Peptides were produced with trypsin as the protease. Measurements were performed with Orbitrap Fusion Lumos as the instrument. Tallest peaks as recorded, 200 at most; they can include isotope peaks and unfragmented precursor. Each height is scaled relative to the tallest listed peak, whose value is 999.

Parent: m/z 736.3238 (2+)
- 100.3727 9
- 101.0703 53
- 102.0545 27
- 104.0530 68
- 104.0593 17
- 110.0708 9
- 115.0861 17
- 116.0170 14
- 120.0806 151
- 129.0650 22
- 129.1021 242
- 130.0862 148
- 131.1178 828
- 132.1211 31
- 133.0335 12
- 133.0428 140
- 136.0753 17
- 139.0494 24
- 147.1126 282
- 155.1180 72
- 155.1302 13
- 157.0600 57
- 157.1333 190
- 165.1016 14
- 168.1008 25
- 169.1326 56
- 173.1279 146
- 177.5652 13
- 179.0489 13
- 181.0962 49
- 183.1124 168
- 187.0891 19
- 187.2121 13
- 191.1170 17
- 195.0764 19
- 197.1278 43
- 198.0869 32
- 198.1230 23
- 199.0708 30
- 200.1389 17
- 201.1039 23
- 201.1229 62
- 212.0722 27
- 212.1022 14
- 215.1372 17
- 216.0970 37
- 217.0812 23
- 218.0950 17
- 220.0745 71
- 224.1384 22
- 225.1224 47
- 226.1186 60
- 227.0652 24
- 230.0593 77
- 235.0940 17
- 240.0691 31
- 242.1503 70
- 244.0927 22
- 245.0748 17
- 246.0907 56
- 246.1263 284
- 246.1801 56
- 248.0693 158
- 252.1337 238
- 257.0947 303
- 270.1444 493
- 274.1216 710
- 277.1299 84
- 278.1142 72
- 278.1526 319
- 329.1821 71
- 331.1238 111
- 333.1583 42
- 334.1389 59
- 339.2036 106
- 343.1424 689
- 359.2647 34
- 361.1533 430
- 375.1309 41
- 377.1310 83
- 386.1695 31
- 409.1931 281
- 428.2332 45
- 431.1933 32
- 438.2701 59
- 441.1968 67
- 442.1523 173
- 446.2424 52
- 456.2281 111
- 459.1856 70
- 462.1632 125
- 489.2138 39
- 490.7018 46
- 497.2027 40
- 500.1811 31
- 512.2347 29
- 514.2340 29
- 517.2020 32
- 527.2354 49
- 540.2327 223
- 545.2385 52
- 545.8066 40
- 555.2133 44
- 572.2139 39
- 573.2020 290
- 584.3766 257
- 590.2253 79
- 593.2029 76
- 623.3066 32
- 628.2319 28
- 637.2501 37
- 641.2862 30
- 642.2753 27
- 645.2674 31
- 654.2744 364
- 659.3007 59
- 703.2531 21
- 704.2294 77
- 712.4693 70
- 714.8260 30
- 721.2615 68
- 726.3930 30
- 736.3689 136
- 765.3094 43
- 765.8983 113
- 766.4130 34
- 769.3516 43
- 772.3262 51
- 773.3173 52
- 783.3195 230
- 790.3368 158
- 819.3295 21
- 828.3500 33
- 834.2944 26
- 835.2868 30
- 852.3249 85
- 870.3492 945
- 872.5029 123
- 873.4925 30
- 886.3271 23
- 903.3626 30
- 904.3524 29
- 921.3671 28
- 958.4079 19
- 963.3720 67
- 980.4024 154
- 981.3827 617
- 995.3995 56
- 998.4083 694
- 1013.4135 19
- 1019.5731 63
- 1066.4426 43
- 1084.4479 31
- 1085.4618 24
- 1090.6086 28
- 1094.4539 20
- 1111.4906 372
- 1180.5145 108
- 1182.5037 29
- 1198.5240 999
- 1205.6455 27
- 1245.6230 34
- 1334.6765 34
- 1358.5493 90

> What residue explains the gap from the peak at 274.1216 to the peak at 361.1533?
Observed difference: 87.0317. Matching residue: serine (S). Residue mass: 87.0320.

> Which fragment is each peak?
101.0703  Q immonium
102.0545  E immonium
104.0530  M immonium
129.1021  y1-H2O+
130.0862  y1-NH3+
133.0428  C(cam) immonium
147.1126  y1+
173.1279  SI-CO internal
183.1124  SI-H2O internal
198.0869  QS-H2O internal
199.0708  SE-H2O internal
201.1229  SI internal
216.0970  QS internal
217.0812  SE internal
218.0950  NM-CO internal
220.0745  C(cam)S-CO internal
230.0593  C(cam)S-H2O internal
242.1503  IQ internal
244.0927  EN internal
246.0907  NM internal
246.1263  a2+
248.0693  C(cam)S internal
274.1216  b2+
278.1526  y2+
329.1821  SIQ internal
331.1238  SEN internal
333.1583  a3+
343.1424  b3-H2O+
361.1533  b3+
375.1309  ENM internal
377.1310  NMM internal
409.1931  y3+
456.2281  b4-H2O+
459.1856  QSEN internal
462.1632  SENM internal
489.2138  C(cam)SIQ internal
490.7018  y8-H2O++
540.2327  y4+
637.2501  y5-NH3+
654.2744  y5+
765.3094  y6-H2O+
783.3195  y6+
870.3492  y7+
980.4024  y8-H2O+
981.3827  y8-NH3+
998.4083  y8+
1111.4906  y9+
1180.5145  y10-H2O+
1198.5240  y10+
1358.5493  y11+

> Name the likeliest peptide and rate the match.
LC(cam)SIQSENMMMK
Probability correct: 0.99

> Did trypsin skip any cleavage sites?
None present.